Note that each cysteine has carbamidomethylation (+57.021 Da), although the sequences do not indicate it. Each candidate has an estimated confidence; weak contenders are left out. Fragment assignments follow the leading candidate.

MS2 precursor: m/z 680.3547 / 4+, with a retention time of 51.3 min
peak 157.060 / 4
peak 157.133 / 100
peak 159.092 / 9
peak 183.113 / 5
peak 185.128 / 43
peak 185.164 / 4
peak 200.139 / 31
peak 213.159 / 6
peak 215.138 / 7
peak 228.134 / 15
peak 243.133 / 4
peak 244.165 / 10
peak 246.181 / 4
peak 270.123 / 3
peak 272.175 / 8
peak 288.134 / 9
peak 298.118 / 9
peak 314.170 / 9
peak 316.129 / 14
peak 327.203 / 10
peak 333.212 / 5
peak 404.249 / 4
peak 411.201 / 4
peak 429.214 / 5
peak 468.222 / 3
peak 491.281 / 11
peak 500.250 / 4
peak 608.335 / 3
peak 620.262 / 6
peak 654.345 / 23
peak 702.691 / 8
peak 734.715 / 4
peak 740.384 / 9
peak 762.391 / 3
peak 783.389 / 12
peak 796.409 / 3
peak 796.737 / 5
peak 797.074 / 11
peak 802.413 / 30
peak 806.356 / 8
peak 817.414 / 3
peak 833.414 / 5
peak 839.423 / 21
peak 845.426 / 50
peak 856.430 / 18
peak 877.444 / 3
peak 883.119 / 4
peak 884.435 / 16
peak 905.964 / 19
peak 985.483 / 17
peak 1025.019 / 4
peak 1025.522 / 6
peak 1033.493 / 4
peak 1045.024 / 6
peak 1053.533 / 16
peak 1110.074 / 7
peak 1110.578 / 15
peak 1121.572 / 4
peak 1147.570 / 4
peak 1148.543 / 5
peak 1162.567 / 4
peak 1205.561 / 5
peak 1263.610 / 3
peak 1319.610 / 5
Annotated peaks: {"a2": 157.133, "imm. W": 159.092, "b2": 185.128, "int(KA)": 200.139, "int(LE-CO)": 215.138, "int(LE)": 243.133, "y2": 246.181, "int(EW-CO)": 288.134, "int(EW-H2O)": 298.118, "b3": 314.170, "int(EW)": 316.129, "y3": 333.212, "y4": 404.249, "int(LEW-H2O)": 411.201, "int(LEW)": 429.214, "y5": 491.281, "b4": 500.250, "y6": 654.345, "y19+++": 702.691, "y20+++": 740.384, "y7": 783.389, "y21+++": 802.413, "y22+++": 845.426, "y23+++": 883.119, "y8": 884.435, "y9": 985.483, "y18++": 1025.019, "y18++ isotope": 1025.522, "y19-NH3++": 1045.024, "y19++": 1053.533, "y20++": 1110.074, "y20++ isotope": 1110.578, "y10": 1148.543, "y11": 1205.561, "y12": 1319.610}
Hits:
  ALEWLGFIRNKANGYTTEYSASVK (99%)
Monoisotopic mass: 2717.3813 Da | Mass error: +3.1 ppm | Matched intensity: 72% | Backbone bonds with an ion: 17 of 23 | Neutral mass: 2717.390 Da | Order not shown by the fragments: F7-A12, V23-K24

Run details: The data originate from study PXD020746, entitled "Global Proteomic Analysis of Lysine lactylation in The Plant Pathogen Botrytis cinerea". Conditions of this sample: organism: Botrytis cinerea; strain: B05.10; material: mycelium; genotype: wild type; medium: YEPD; extract: anti-lactyllysine enriched tryptic peptides. Digestion: trypsin. Acquisition details: instrument Q Exactive HF, fragmentation HCD.